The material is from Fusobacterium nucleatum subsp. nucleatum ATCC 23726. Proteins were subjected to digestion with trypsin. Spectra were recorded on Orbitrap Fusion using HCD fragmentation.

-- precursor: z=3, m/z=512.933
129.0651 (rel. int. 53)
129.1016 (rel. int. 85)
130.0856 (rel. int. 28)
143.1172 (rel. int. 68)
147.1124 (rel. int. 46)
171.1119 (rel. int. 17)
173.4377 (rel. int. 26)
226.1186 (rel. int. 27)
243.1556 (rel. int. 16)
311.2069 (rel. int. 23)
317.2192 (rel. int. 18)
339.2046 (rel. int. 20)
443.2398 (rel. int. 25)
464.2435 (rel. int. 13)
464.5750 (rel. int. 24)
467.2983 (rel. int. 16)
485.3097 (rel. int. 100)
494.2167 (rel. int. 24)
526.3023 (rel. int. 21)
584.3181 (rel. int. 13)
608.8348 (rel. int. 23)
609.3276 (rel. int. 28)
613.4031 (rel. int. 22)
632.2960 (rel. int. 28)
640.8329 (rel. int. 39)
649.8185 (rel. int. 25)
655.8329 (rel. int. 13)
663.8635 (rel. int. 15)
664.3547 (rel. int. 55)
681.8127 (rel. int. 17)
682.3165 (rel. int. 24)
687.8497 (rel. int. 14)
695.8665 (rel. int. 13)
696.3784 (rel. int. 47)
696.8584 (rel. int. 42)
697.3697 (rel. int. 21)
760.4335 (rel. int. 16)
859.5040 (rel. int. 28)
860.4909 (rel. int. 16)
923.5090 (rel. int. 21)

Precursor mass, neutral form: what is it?
Take the m/z, subtract 1.00728, multiply what remains by 3, and you get 1535.777 Da.

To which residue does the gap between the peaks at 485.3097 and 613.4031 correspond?
The difference is 128.0934, which corresponds to lysine (K), residue mass 128.0950.

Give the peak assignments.
129.07 b_2, 129.10 y_1-H2O, 130.09 y_1-NH3, 147.11 y_1, 226.12 int(PAG), 243.16 y_5^2, 317.22 y_3, 339.20 int(PAGI), 485.31 y_5, 526.30 y_9^2, 608.83 y_11-CH4SO^2, 613.40 y_6, 640.83 y_11^2, 695.87 y_12-H2O^2, 760.43 y_7, 859.50 y_8-CH4SO, 923.51 y_8

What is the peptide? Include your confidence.
GAQNDKYM[Oxidation]KPAGIK
Confidence in the match: 99%

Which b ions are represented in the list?
b2.